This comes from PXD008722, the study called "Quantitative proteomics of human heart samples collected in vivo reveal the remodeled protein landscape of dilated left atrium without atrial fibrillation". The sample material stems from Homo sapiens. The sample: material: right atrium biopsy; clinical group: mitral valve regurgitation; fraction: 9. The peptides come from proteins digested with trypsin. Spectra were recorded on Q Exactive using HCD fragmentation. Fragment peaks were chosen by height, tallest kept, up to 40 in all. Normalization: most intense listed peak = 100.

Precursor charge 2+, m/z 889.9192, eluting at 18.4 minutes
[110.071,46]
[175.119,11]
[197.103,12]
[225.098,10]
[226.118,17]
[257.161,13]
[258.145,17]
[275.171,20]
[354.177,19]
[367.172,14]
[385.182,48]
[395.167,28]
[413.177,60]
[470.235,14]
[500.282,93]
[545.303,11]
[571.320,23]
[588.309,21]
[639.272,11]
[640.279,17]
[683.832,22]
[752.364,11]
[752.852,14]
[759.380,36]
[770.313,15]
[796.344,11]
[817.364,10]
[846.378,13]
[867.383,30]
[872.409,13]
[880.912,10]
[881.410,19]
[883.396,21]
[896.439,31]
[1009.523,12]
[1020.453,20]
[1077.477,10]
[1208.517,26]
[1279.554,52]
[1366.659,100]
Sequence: TSSHPEMLHGMAPQQK
Match probability: 99%
Not ruled out: -
Formula: C74H119N23O24S2
Matched intensity: 84%
Cleavages seen: 10 of 15
Protein match: Muscular LMNA-interacting protein (MLIP, Q5VWP3)
Location: 197-212
Observed mass: 1777.824 Da
Order not fixed by the main ion series: T1-S3, P5-E6, P13-Q14, Q15-K16
What each peak is: y12 1366.659 | y4 500.282 | b4 413.177 | b12 1279.554 | a4 385.182 | imm H 110.071 | y7 759.380 | y8 896.439 | b4-H2O 395.167 | b11 1208.517 | y5 571.320 | y12^2 683.832 | b8 883.396 | b9 1020.453 | y2 275.171 | parent-NH3^2 881.410 | internal-PQQ 354.177 | b12^2 640.279 | y2-NH3 258.145 | internal-PQ 226.118 | b7 770.313 | y2-H2O 257.161 | y9 1009.523 | internal-SH-CO 197.103 | b6 639.272 | y13^2 752.364 | parent-H2O^2 880.912 | b10 1077.477 | internal-SH 225.098